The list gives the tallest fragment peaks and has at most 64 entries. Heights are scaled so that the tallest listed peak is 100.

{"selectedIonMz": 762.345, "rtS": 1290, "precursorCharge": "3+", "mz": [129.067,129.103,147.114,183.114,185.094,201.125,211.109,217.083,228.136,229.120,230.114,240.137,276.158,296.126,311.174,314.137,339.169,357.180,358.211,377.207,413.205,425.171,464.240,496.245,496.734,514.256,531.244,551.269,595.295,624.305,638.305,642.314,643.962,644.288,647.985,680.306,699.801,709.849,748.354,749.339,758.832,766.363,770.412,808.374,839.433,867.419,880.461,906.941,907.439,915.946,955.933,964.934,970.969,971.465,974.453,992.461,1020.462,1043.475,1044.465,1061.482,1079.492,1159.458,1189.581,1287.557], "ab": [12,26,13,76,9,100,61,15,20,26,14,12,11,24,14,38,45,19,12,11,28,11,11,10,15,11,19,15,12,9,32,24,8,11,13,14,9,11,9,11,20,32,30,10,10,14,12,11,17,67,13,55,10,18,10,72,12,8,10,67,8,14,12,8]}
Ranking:
- EVQPSEVTQKS(+79.97)PEQSSSTEK, 0.99
Modifications: phosphorylation on S11
Chemical formula: C90H150N25O42P
Calculated mass: 2284.0108 Da
Share of listed intensity explained: 77%
Cleavages seen: 14 of 19
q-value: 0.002
From protein: Venom dipeptidyl peptidase 4 (LOC113501552, A0A7E5WD01)
Residues: 274-293
Taxon: Trichoplusia ni
Precursor neutral mass: 2284.013 Da
Annotated peaks: y1-H2O (129.103); y1 (147.114); internal-PS (185.094); a2 (201.125); b2-H2O (211.109); internal-SE (217.083); internal-VQ (228.136); b2 (229.120); internal-TQ (230.114); y2 (276.158); internal-PSE-H2O (296.126); internal-PSE (314.137); b3-H2O (339.169); b3 (357.180); internal-TQK (358.211); y3 (377.207); internal-PSEV (413.205); y4 (464.240); y9++ (496.734); internal-PSEVT (514.256); y10-H3PO4++ (531.244); y5 (551.269); y11-H3PO4++ (595.295); y6 (638.305); internal-PSEVTQ (642.314); y11++ (644.288); y12-NH3++ (699.801); y13-H3PO4++ (709.849); y7-H2O (748.354); y7-NH3 (749.339); y13++ (758.832); y7 (766.363); y14++ (808.374); y16-H3PO4++ (867.419); y17-H3PO4++ (915.946); y17-H2O++ (955.933); y17++ (964.934); y9-H2O (974.453); y9 (992.461); y10-H3PO4 (1061.482); y10 (1159.458); y11-H3PO4 (1189.581); y11 (1287.557)

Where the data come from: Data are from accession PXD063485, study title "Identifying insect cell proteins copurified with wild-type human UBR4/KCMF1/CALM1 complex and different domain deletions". The sample was taken from Trichoplusia ni. Recorded for this sample: strain: High Five cells; material: purified recombinant human UBR4/KCMF1/CALM1 complex with copurified insect proteins; extract: HisTrap affinity and size-exclusion purification. Digestion: trypsin. The instrument in this experiment was Orbitrap Exploris 480; ions were fragmented by HCD.